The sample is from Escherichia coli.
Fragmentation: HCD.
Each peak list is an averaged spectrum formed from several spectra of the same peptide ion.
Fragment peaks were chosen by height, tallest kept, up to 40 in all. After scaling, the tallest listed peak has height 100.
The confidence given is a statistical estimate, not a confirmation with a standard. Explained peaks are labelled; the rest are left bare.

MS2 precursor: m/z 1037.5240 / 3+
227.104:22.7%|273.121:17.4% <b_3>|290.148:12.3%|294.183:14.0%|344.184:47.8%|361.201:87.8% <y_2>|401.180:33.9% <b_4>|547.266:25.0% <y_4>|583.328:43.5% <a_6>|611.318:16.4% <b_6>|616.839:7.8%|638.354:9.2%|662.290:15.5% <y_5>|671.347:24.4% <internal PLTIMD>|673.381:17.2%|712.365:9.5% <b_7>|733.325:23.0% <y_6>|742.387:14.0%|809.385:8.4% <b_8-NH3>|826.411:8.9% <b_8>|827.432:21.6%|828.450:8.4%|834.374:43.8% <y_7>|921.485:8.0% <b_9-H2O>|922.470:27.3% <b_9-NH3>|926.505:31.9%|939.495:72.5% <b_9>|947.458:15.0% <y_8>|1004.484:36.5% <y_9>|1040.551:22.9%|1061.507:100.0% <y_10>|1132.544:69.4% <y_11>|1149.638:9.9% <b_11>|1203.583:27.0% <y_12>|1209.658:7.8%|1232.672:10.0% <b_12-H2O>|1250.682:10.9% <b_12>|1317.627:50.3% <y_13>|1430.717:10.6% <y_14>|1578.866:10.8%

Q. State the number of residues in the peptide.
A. Peptide length = 30 residues.

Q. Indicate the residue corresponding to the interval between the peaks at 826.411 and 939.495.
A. Taking the difference yields 113.084, in agreement with leucine or isoleucine (L/I), residue mass 113.084.

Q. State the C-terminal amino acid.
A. Arginine [R].

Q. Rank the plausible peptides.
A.
- SGQQPITNIPLTIMDAINAAGGLTADADWR - secure, 99%